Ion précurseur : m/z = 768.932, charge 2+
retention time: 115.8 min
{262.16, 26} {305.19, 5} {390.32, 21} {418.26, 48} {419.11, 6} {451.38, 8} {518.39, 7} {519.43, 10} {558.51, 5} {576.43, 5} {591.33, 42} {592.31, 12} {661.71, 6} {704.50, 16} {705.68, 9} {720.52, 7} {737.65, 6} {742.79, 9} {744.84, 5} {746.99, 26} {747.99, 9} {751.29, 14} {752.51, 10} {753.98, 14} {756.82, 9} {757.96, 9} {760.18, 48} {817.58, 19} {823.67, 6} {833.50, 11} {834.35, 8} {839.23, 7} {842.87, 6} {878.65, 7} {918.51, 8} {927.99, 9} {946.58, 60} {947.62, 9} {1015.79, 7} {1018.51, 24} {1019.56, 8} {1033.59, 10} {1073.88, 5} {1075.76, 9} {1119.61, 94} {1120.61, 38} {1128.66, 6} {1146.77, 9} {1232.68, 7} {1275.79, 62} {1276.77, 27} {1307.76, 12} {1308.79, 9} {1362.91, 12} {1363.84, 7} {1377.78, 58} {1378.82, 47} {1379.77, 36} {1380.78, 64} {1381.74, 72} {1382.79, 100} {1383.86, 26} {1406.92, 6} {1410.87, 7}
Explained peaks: {"262.16": "y2", "390.32": "a1", "418.26": "b1", "419.11": "b1 isotope", "519.43": "b2", "558.51": "b3-H2O", "576.43": "b3", "591.33": "y5", "592.31": "y5 isotope", "704.50": "b4", "705.68": "b4 isotope", "720.52": "y6", "760.18": "parent-H2O++", "817.58": "b5", "833.50": "y7", "946.58": "b6", "947.62": "b6 isotope", "1018.51": "y9", "1019.56": "y9 isotope", "1033.59": "b7", "1119.61": "y10", "1120.61": "y10 isotope", "1128.66": "b8-H2O", "1146.77": "b8", "1275.79": "b9", "1276.77": "b9 isotope", "1362.91": "b10", "1363.84": "b10 isotope"}
Ranked matches:
* (+304.21)-ITGQLESLESR, probability 99%
Modified residues: a TMTpro tag on the N-terminus | Elemental formula: C59[13C]7H114N16[15N]2O23 | Bonds covered: 10 of 10 | Protein: Microtubule-actin cross-linking factor 1, isoforms 6/7 (MACF1, O94854) | Neutral mass: 1535.849 Da

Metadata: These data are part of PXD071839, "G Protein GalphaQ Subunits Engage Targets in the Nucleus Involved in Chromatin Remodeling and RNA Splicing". Taxon: Homo sapiens. The sample: strain: HEK293A; material: cells; extract: streptavidin pulldown of biotinylated proteins; multiplexed conditions: Galphaq(Q209L)-TurboID, Galphaq(wild type)-TurboID, TurboID-CaaX control. Enzyme: trypsin. Note that the data were acquired on Orbitrap Fusion with CID fragmentation. The fragment scans are low resolution (about ±0.5 m/z).